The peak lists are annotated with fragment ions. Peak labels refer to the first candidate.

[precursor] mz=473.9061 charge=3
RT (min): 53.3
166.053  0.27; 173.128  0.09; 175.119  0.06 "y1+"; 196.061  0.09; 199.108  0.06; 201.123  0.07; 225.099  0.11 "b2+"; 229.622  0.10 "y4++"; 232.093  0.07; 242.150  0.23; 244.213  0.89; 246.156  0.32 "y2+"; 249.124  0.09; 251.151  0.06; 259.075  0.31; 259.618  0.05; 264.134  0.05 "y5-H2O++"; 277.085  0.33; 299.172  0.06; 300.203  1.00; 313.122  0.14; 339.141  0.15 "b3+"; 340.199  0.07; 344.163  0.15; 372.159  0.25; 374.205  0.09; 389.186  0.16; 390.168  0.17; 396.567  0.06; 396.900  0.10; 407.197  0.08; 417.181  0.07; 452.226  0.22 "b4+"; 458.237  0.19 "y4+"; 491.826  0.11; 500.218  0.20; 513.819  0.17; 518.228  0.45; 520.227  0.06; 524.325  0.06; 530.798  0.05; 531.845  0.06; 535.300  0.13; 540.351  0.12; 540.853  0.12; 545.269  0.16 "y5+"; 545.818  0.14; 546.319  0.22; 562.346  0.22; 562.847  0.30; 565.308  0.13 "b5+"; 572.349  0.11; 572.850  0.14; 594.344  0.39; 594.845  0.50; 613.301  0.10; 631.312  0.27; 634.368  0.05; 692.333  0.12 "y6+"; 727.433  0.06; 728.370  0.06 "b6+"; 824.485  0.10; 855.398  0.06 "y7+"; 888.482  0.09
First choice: SHNIIYFSPDAR [0.99]
Molecular formula: C64H94N18O19 | Calculated mass: 1418.6943 Da | Precursor error: +1.6 ppm | Source protein: Uncharacterized protein (EHI_040820, B1N535) | Species: Entamoeba histolytica | Measured neutral mass: 1418.696 Da

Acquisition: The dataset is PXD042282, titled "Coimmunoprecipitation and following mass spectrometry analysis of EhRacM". The sample is from Entamoeba histolytica HM-1:IMSS. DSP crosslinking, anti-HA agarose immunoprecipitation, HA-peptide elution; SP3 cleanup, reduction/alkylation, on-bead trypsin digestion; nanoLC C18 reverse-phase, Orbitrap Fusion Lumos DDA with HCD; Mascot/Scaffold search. Conditions of this sample: strain: HM-1:IMSS; material: trophozoites; genotype: empty vector (pEhEx-HA mock); treatment: DSP crosslinking; medium: BIS medium; extract: anti-HA co-immunoprecipitation eluate. The proteins had been digested by trypsin. The instrument used was Orbitrap Fusion Lumos.